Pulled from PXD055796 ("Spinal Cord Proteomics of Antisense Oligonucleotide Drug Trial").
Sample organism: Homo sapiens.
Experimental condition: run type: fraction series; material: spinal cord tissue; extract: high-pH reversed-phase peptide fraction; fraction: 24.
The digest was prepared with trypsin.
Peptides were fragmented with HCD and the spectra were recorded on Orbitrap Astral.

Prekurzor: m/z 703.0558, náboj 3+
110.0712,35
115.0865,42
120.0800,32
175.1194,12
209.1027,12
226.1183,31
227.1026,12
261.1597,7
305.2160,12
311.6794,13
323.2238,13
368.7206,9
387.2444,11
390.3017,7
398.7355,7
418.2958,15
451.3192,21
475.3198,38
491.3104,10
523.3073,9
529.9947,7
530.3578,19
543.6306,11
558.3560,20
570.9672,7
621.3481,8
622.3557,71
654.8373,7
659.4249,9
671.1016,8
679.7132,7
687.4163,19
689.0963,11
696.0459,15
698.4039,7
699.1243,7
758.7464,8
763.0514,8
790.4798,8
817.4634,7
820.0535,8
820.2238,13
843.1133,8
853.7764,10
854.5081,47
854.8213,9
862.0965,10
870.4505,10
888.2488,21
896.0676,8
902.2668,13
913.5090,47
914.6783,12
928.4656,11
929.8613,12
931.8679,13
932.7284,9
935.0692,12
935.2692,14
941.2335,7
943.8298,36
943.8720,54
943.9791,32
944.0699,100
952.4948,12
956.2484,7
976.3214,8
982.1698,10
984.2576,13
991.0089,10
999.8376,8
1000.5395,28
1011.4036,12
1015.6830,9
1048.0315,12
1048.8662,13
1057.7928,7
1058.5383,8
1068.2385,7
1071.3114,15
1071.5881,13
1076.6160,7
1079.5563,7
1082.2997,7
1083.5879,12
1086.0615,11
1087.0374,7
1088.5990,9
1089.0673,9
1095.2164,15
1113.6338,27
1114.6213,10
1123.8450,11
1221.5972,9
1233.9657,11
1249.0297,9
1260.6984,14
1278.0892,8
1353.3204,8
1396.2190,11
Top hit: (tmtpro)-LGM(ox)PQFLSPEAQSLLR, probability 99%
Mods: a TMTpro tag on the N-terminus and oxidation on M3
Chemical formula: C88[13C]7H156N22[15N]2O27S
Calculated mass: 2106.1468 Da
Mass error: -0.6 ppm
Explained intensity: 23%
Backbone bonds with an ion: 9 of 15
From protein: Ribosomal protein S6 kinase alpha-3 (RPS6KA3, P51812)
Protein positions: 285-300
Observed mass: 2106.146 Da
Order not shown by the fragments: P4-Q5, P9-E10, A11-L15
Matched peaks:
  120.08 imm. F
  175.12 y1
  305.22 cleaved tag
  390.30 a1
  418.30 b1
  475.32 b2
  558.36 b3-CH4SO
  622.36 b3
  687.42 y6
  913.51 y8
  1000.54 y9
  1113.63 y10
  1260.70 y11